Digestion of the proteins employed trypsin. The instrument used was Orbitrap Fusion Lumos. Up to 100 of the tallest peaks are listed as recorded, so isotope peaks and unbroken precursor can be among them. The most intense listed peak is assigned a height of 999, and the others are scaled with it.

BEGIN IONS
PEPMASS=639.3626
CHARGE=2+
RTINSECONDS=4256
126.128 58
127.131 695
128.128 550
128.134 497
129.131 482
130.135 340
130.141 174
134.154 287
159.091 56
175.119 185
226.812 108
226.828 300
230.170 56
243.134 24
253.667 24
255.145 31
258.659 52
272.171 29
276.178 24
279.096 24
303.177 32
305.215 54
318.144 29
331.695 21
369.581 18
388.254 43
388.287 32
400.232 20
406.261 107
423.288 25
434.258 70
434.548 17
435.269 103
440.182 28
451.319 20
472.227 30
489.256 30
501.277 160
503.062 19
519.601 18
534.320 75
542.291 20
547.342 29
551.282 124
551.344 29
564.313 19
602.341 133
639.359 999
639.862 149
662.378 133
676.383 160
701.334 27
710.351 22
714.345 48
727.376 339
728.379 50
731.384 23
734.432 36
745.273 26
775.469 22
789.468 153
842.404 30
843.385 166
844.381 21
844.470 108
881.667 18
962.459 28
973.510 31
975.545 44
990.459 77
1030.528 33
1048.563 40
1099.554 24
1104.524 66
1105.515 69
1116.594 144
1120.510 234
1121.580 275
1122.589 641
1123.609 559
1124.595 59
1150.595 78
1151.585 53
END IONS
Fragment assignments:
175.12 y1
303.18 y3
489.26 y4
602.34 y5
731.38 y6
844.47 y7
434.26 b1
547.34 b2
676.38 b3
789.47 b4
975.55 b5
472.23 y4-NH3
406.26 a1
639.36 parent^2
159.09 imm(W)
305.22 tag ion
126.13 reporter ion
127.13 reporter ion
128.13 reporter ion
128.13 reporter ion
129.13 reporter ion
130.14 reporter ion
130.14 reporter ion
134.15 reporter ion
639.86 parent^2 iso1
Best candidate: (+304.21)-ELEIWAGR [0.99]
Mods: a TMTpro tag on the N-terminus
Chemical formula: C52[13C]7H93N13[15N]2O16
Precursor mass error: +0.5 ppm
Bond coverage: 6 of 7
Order not fixed by the main ion series: A6-G7
Probable co-eluting peptide: (+304.21)-MDYEFLR (2+), giving y3 435.27, b2 551.28, y4 564.31, b3 714.35, y5 727.38, y6 842.40, b4 843.39, b5 990.46